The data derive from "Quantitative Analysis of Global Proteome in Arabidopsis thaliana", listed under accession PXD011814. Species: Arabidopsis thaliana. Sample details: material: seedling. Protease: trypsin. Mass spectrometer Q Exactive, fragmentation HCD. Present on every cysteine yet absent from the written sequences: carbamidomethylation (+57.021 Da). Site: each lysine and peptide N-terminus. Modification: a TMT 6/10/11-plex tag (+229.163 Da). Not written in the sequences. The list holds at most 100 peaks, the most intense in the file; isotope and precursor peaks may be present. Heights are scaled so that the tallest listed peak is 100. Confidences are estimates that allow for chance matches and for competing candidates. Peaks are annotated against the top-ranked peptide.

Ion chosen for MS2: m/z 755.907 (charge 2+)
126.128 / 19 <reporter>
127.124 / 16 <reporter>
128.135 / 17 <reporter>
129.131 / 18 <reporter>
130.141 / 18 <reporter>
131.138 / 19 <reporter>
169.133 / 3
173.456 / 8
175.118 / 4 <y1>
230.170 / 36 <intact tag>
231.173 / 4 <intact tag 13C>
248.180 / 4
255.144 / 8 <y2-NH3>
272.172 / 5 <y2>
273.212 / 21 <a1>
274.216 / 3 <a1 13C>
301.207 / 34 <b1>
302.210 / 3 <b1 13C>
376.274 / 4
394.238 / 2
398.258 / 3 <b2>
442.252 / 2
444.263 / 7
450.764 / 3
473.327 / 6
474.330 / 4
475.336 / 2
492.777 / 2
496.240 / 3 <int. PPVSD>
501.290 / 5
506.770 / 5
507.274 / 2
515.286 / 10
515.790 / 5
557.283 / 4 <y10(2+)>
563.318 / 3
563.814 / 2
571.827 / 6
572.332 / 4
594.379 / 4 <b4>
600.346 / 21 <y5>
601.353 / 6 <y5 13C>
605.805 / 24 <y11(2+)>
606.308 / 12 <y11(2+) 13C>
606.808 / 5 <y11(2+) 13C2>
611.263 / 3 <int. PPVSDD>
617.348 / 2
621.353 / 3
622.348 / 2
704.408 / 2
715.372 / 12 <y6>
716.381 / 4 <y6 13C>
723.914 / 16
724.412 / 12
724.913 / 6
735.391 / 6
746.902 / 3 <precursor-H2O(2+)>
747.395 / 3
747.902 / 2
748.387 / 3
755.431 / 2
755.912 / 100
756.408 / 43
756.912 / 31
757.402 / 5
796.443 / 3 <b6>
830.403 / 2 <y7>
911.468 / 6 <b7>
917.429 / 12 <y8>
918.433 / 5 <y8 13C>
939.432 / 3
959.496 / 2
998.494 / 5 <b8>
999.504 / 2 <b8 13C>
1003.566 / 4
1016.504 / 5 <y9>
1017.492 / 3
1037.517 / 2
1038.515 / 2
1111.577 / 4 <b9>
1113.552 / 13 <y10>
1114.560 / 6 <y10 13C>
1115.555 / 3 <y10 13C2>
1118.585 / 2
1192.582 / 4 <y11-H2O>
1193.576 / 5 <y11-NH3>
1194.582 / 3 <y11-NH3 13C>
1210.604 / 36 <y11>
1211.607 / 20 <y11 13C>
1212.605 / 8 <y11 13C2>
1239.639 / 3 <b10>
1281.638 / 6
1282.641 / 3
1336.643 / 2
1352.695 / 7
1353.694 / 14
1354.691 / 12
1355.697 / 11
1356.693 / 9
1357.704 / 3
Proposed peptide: APPVSDDSLQPR
Confidence: confident, 99%
Also possible: none
Mods: only the fixed ones
Chemical formula: C62[13C]4H108N17[15N]O22
Intensity explained: 53%
Bonds covered: 11 of 11
Observed mass: 1509.799 Da
Stretches of unproven order: none